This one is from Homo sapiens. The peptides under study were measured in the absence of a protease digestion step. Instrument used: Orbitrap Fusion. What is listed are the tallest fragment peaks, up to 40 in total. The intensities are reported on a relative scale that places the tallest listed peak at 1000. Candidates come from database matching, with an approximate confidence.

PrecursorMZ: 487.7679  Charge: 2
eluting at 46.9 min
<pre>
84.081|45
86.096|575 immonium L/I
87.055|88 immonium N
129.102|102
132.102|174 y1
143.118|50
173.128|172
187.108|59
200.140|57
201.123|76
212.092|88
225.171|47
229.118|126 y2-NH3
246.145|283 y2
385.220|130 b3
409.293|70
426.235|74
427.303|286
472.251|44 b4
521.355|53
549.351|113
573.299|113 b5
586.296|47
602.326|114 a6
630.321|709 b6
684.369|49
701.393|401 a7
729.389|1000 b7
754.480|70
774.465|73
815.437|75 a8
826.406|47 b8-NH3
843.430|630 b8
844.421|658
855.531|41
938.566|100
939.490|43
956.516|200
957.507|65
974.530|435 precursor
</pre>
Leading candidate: RLDSTGVNI
ID confidence: very strong, 99%
Next best: none
Modified residues: none
Calculated mass: 973.5193 Da
Bonds covered: 6 of 8
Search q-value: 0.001
Protein match: Protein FAM72B (FAM72B, Q86X60)
Location: 114-122
Taxon: Homo sapiens
Precursor neutral mass: 973.521 Da
Residues whose order the peaks leave open: R1-D3